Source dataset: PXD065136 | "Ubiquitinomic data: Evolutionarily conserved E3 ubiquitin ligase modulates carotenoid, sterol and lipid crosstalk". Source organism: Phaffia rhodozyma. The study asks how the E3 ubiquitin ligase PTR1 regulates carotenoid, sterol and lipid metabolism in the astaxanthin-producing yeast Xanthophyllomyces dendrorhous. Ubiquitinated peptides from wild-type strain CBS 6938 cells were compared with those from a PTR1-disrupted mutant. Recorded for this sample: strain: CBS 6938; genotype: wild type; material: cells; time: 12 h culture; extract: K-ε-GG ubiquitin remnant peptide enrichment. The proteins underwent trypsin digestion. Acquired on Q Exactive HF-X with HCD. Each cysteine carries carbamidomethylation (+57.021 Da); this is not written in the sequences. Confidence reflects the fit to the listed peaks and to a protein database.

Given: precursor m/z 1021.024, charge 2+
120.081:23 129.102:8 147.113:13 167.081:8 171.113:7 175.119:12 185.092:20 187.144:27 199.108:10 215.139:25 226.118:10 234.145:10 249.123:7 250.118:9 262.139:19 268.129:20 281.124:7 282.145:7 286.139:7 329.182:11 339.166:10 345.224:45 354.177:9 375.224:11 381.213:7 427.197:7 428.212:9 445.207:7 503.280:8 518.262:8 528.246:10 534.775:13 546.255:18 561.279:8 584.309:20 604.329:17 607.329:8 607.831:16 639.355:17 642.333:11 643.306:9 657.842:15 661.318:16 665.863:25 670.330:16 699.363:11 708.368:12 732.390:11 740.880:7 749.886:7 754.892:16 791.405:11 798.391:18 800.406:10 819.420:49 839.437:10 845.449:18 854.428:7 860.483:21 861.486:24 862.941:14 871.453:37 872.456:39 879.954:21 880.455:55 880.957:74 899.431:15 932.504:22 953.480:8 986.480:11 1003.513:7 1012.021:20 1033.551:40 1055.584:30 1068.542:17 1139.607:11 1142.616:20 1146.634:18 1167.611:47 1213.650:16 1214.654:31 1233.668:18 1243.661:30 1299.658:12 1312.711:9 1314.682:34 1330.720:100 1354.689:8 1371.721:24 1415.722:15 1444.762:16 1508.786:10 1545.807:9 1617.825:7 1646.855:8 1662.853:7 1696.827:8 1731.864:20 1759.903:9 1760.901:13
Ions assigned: 120.081 (F immonium); 175.119 (y1); 345.224 (y3); 642.333 (a7); 670.330 (b7); 754.892 (y14^2); 791.405 (b16^2); 798.391 (b8); 845.449 (y8); 899.431 (b9); 1012.021 (p-H2O^2); 1055.584 (y10); 1142.616 (y11); 1243.661 (y12); 1354.689 (y13-NH3); 1371.721 (y13); 1508.786 (y14); 1696.827 (b17)
Matches:
#1 FGLSGAHQTSPIGQLSDGLR (confidence 90%)
Modified residues: none
Molecular formula: C88H141N27O29
Monoisotopic mass: 2040.0389 Da
Matched intensity: 19%
Backbone bonds with an ion: 9 of 19
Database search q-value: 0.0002
Precursor neutral mass: 2040.033 Da
Residues whose order the peaks leave open: F1-A6, P11-I12, G13-S16, G18-L19
Probable co-eluting peptide: TLNPGRPSSSAVFTTTNPSLTLSQTQIDK, 3+, precursor 1021.20. Ions: 147.113 (y1); 215.139 (b2); 262.139 (y2); 329.182 (b3); 375.224 (y3); 503.280 (y4); 604.329 (y5); 639.355 (b6); 732.390 (y6); 819.420 (y7); 932.504 (y8); 1033.551 (y9); 1068.542 (b11); 1146.634 (y10); 1167.611 (b12); 1233.668 (y11); 1314.682 (b13); 1330.720 (y12); 1415.722 (b14); 1444.762 (y13); 1545.807 (y14); 1617.825 (b16); 1646.855 (y15); 1731.864 (b17)